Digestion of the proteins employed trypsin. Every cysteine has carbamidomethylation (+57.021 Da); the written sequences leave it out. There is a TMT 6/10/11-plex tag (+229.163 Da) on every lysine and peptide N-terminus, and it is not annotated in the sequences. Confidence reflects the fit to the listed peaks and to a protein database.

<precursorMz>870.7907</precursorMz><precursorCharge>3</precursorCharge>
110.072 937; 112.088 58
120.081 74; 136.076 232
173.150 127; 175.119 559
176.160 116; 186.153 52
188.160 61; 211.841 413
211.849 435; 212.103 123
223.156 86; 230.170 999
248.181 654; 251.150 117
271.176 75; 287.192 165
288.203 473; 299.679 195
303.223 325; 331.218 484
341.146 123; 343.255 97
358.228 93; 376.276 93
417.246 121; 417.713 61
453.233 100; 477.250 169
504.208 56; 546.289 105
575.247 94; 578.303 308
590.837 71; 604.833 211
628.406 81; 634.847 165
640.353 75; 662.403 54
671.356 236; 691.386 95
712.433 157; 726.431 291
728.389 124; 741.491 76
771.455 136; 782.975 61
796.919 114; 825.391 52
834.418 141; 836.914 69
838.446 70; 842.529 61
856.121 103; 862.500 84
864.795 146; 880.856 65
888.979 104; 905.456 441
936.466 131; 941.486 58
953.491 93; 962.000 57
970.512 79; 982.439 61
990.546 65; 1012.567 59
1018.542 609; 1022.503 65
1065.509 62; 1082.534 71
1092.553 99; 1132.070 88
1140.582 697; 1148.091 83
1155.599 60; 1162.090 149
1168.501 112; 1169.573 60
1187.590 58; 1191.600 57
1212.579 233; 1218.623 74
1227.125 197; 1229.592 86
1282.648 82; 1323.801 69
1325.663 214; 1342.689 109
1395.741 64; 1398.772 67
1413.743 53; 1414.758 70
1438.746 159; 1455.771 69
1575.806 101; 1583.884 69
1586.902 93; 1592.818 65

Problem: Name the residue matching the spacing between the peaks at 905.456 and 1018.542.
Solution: A residue mass of 113.084, that of leucine or isoleucine (L/I), matches the observed gap of 113.086.

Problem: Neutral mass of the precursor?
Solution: Neutral mass: 2609.350 Da; formula: (m/z − 1.00728) × 3.

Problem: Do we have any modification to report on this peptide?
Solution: No, none.

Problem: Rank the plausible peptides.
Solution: TPNEYAIHLLFEGGHREEIR - near certain, 99%

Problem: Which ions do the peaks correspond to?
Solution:
H immonium 110.07
R-NH3 immonium 112.09
F immonium 120.08
Y immonium 136.08
y1 175.12
internal-PN 212.10
internal-IH-CO 223.16
cleaved tag 230.17
internal-IH 251.15
y2-NH3 271.18
y2 288.20
a1 303.22
b1 331.22
internal-PNE 341.15
y3 417.25
y8^2 477.25
internal-PNEY 504.21
y4 546.29
internal-PNEYA 575.25
b8^2 578.30
b9^2 634.85
b4 671.36
b10^2 691.39
y12^2 728.39
y13^2 796.92
b5 834.42
precursor-H2O^3 864.80
y15^2 888.98
b6 905.46
y8-NH3 936.47
y8 953.49
y16-NH3^2 962.00
y16^2 970.51
a7 990.55
b7 1018.54
y9-NH3 1065.51
y9 1082.53
y19-NH3^2 1132.07
y19^2 1140.58
b8 1155.60
b18^2 1162.09
y10-NH3 1212.58
b19^2 1218.62
y10 1229.59
y11-NH3 1325.66
y11 1342.69
y12-NH3 1438.75
y12 1455.77
y13-NH3 1575.81
y13 1592.82